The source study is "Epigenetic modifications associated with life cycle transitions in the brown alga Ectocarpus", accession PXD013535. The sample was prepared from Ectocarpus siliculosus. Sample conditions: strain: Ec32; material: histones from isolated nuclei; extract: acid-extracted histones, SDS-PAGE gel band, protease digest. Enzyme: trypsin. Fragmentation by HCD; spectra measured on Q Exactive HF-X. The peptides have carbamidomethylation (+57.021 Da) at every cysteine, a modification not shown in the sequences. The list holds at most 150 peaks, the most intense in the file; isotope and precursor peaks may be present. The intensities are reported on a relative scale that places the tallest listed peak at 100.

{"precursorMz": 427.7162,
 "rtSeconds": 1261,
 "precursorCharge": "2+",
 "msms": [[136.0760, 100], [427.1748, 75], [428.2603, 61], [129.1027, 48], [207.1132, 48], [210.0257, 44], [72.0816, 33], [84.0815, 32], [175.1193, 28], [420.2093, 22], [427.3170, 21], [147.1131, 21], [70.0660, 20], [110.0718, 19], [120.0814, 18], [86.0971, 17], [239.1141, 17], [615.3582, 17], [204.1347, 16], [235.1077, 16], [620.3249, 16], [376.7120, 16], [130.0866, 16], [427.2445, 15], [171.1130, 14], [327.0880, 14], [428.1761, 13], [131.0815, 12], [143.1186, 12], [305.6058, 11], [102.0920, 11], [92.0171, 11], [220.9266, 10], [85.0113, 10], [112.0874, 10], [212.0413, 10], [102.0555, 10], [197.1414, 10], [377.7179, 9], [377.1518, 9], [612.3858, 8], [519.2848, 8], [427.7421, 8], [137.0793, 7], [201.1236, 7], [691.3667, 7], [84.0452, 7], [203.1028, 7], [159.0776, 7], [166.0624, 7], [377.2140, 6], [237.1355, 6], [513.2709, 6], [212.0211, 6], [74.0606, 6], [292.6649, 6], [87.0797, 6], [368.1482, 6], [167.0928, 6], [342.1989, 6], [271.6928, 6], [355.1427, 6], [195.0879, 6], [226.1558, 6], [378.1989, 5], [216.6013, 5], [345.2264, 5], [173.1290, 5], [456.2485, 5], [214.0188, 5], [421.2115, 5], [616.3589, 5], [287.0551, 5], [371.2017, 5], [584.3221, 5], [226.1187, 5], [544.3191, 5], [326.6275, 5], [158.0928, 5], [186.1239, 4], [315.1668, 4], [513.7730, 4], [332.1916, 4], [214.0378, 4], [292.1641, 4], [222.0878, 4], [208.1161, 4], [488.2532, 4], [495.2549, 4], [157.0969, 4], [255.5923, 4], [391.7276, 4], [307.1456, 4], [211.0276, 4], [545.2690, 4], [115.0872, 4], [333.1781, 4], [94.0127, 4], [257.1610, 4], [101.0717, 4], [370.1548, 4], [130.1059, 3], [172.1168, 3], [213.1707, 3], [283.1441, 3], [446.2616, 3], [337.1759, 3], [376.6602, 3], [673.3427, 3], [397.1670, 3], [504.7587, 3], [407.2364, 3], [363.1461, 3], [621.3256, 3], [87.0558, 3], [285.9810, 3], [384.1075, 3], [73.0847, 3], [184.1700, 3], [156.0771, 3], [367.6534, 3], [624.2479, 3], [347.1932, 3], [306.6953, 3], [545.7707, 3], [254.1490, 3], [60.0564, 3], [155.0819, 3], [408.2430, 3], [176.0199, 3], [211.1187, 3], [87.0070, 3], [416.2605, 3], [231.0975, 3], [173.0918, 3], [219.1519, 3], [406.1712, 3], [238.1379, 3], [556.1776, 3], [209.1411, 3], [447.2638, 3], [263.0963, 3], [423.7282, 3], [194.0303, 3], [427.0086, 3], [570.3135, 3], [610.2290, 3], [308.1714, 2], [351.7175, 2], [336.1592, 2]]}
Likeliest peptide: YATVSEGK
Reliability: confident, 99%
Modifications: none
Elemental formula: C37H59N9O14
Precursor error: -0.4 ppm
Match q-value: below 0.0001
Protein's organism: Ectocarpus siliculosus
Stretches of unproven order: none
Fragment ions: 147.1131 y1+ +K | 204.1347 y2+ +G | 333.1781 y3+ +E | 420.2093 y4+ +S | 519.2848 y5+ +V | 620.3249 y6+ +T | 691.3667 y7+ +A | 235.1077 b2+ +YA | 336.1592 b3+ +T | 129.1027 y1-H2O+ | 130.0866 y1-NH3+ | 186.1239 y2-H2O+ | 315.1668 y3-H2O+ | 337.1759 y7-H2O++ | 207.1132 a2+ | 72.0816 immonium V | 74.0606 immonium T | 84.0452 immonium E-H2O | 84.0815 immonium K-NH3 | 102.0555 immonium E | 136.0760 immonium Y | 73.0847 immonium V 13C | 130.1059 y1-H2O+ 13C | 137.0793 immonium Y 13C | 208.1161 a2+ 13C | 421.2115 y4+ 13C | 621.3256 y6+ 13C